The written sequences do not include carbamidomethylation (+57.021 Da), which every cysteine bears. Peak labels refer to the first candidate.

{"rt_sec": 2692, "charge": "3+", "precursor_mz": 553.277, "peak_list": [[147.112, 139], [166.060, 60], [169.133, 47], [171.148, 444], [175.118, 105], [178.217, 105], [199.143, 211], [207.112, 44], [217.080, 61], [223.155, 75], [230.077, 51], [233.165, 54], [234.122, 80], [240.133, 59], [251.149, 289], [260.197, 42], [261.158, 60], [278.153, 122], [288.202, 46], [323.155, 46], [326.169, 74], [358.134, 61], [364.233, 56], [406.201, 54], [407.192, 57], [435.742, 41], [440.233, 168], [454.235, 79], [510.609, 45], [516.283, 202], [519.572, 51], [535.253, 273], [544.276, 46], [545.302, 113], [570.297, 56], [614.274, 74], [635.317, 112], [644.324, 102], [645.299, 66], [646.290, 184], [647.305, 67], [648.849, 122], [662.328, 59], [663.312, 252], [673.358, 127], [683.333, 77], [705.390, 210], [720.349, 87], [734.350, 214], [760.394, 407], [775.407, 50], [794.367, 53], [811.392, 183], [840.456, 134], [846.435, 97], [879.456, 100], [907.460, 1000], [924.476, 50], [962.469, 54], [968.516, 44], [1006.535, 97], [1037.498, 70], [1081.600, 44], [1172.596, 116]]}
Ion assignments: {"y1": 147.112, "y2": 278.153, "y3": 407.192, "y5": 535.253, "y6": 663.312, "y7": 734.350, "y11": 1172.596, "b2": 230.077, "b3": 358.134, "b7": 811.392, "b7++": 406.201, "b8": 924.476, "y6-H2O": 645.299, "y6-NH3": 646.290, "y6-H2O++": 323.155, "b7-NH3": 794.367, "PLD internal": 326.169}
Putative peptide: NDQKPLDLAQGAEMK (99%)
Elemental formula: C69H116N20O25S
Bond coverage: 10 of 14
Protein: Oxysterol-binding protein-related protein 1 (OSBPL1A, Q9BXW6)
Position in protein: 208-222
Species: Homo sapiens
Likely also present: LHISQLQHENSILK, 3+, precursor 553.98. Ions: b2 251.149, y2 260.197, b3 364.233, y7 840.456, y8 968.516, y9 1081.600

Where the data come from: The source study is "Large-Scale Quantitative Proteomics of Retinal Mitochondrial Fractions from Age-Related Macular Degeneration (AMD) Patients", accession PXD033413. Organism(s): Homo sapiens. The sample: material: retinal pigment epithelium, organelle-enriched fraction; clinical group: no AMD (Minnesota Grading System stage 1). Digestion of the proteins employed trypsin. The instrument in this experiment was Orbitrap Fusion Lumos.